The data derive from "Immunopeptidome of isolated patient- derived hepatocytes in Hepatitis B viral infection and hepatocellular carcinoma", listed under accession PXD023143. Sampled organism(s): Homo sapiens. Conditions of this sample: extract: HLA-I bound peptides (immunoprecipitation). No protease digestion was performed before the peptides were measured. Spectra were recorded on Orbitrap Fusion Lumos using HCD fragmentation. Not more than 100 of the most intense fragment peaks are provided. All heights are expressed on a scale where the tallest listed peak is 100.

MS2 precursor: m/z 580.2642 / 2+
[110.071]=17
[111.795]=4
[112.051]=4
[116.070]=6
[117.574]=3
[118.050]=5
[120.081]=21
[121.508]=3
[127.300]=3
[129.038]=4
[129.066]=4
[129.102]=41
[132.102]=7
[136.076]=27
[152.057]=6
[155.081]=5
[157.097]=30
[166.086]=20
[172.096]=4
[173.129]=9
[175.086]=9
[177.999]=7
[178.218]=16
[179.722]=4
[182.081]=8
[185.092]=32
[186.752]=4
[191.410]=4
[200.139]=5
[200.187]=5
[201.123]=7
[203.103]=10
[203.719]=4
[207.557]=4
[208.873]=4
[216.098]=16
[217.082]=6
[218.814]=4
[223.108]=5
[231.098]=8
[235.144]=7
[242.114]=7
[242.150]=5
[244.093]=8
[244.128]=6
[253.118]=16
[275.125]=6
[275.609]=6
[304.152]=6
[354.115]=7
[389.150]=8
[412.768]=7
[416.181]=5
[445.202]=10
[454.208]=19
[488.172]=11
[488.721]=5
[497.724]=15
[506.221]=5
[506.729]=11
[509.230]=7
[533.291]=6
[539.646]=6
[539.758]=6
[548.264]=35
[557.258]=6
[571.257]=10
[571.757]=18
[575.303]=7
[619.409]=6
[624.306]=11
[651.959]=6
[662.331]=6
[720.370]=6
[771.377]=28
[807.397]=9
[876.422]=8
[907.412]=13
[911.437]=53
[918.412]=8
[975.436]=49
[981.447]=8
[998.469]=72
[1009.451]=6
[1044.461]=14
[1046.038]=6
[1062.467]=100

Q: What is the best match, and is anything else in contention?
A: PSGM(ox)FRSQSF - 0.99

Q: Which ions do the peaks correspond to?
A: y(9) (1062.467); y(9)-CH4SO (998.469); y(8)-CH4SO (911.437); y(8) (975.436); precursor-CH4SO^2 (548.264); b(2) (185.092); a(2) (157.097); y(6) (771.377); immonium F (120.081); y(1) (166.086); b(8)^2 (454.208); internal SQ (216.098); y(2) (253.118); b(9)^2 (497.724); y(9)-H2O (1044.461); b(8) (907.412); y(5) (624.306); precursor-H2O^2 (571.257); b(8)-H2O^2 (445.202); b(4) (389.150); y(7) (918.412); b(3) (242.114); b(9)-H2O^2 (488.721)

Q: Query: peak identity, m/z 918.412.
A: m/z 918.412 is due to y(7), that is, the last 7 residues (MFRSQSF), charge 1+.

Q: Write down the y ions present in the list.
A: y1, y2, y5, y6, y7, y8 and y9.

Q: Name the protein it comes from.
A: Tensin-1 (TNS1, Q9HBL0), residues 738 to 747.